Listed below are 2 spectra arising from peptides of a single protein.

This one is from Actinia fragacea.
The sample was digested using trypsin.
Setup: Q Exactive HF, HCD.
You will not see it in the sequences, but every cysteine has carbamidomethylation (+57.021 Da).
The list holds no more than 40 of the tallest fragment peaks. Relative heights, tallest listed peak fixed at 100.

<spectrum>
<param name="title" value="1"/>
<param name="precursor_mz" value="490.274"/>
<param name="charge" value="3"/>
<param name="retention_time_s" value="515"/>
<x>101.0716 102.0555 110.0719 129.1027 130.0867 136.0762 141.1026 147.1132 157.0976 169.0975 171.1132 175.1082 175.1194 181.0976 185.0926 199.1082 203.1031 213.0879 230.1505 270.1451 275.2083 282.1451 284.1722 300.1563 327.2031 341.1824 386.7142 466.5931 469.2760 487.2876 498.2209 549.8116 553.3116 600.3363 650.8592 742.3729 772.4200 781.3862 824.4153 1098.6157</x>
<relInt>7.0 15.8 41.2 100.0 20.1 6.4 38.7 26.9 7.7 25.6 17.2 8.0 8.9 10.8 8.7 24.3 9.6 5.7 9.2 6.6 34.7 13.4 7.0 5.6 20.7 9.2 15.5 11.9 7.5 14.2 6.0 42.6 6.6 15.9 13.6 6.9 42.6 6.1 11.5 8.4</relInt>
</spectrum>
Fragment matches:
ion	m/z
y1 +K	147.1132
y2 +K	275.2083
y4 +PD	487.2876
y7 +PST	772.4200
y7(2+)	386.7142
y10 +PTK	1098.6157
y10(2+)	549.8116
y11(2+) +T	600.3363
y12(2+) +T	650.8592
y13(3+) +P	466.5931
b2 +AP	169.0975
b3 +T	270.1451
y1-H2O	129.1027
y1-NH3	130.0867
y4-H2O	469.2760
a2	141.1026
int. PS-CO	157.0976
int. PT-CO	171.1132
int. TT-CO	175.1082
int. PT-H2O	181.0976
int. PS	185.0926
int. PT	199.1082
int. TT	203.1031
int. PD	213.0879
int. TK	230.1505
int. PTT-H2O	282.1451
int. PTT	300.1563
int. PTK	327.2031
int. PDK	341.1824
int. PSTPD	498.2209
Sequence: APTTPTKPSTPDKK 0.99

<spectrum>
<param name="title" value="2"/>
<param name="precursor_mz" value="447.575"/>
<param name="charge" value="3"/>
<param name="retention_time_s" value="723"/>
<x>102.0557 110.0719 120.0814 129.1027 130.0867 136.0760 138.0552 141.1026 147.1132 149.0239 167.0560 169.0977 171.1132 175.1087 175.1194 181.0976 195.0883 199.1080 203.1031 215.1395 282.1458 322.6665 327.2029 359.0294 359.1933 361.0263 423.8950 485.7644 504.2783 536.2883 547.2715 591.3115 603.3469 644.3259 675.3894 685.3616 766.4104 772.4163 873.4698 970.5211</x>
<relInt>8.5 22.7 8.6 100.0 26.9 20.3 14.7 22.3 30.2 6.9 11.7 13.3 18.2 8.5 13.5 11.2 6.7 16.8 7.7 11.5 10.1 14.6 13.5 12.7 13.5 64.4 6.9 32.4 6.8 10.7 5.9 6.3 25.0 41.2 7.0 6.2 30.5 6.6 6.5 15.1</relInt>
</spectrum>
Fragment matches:
ion	m/z
y1 +K	147.1132
y3 +PD	359.1933
y5 +ST	547.2715
y6 +P	644.3259
y6(2+)	322.6665
y7 +K	772.4163
y8 +T	873.4698
y9 +P	970.5211
y9(2+)	485.7644
y10(2+) +T	536.2883
y12(3+) +PT	423.8950
b2 +AP	169.0977
y1-H2O	129.1027
y1-NH3	130.0867
a2	141.1026
int. PTK	327.2029
Sequence: APTTPTKPSTPDK 0.99

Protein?
Spectrin beta chain (LOC116290061, A0A6P8HCV3, Actinia tenebrosa).